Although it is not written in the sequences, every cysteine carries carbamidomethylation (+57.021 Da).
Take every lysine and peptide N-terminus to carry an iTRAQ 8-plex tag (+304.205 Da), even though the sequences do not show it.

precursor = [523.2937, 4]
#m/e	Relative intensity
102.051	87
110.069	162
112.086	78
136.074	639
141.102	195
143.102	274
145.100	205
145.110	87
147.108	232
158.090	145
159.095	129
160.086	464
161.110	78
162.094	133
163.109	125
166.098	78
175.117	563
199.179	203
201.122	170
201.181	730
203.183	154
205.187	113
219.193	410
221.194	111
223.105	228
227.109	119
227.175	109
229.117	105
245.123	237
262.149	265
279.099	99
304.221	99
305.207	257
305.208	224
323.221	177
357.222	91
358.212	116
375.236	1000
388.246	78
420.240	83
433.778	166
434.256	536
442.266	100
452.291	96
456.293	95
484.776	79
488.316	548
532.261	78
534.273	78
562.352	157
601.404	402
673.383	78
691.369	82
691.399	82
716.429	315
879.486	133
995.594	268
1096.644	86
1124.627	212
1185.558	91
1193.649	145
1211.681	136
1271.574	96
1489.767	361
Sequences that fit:
#1 EKEESYDLILSR - 0.99
Modifications: only the fixed ones
Formula: C78[13C]14H152N22[15N]2O30
Calculated mass: 2089.1517 Da
Matched intensity: 55%
Neutral mass: 2089.146 Da
Labelled peaks: Imm-R-17 (112.086), Imm-Y (136.074), y1-17 (158.090), y1 (175.117), int(LI-28) (199.179), int(LS) (201.122), int(LI) (227.175), int(DL) (229.117), y2-17 (245.123), y2 (262.149), int(YD) (279.099), y3-18 (357.222), y3-17 (358.212), y3 (375.236), b2^2+ (433.778), b1 (434.256), y4 (488.316), int(KE) (562.352), y5 (601.404), y6 (716.429), y7 (879.486), b3 (995.594), a4 (1096.644), b4 (1124.627), b5-18 (1193.649), b5 (1211.681), b7 (1489.767)

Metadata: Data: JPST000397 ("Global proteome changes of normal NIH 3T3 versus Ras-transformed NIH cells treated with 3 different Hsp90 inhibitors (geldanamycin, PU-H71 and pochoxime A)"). This one is from Mus musculus. Sample conditions: material: cultured fibroblast cells; time: 24 h treatment; medium: DMEM with 10% fetal bovine serum; mixed in run: normal NIH-3T3 and Ras-transformed NIH-3T3 cells treated with vehicle (DMSO), geldanamycin, PU-H71 or pochoxime A. For digestion, trypsin was used. Spectra were acquired on TripleTOF 5600.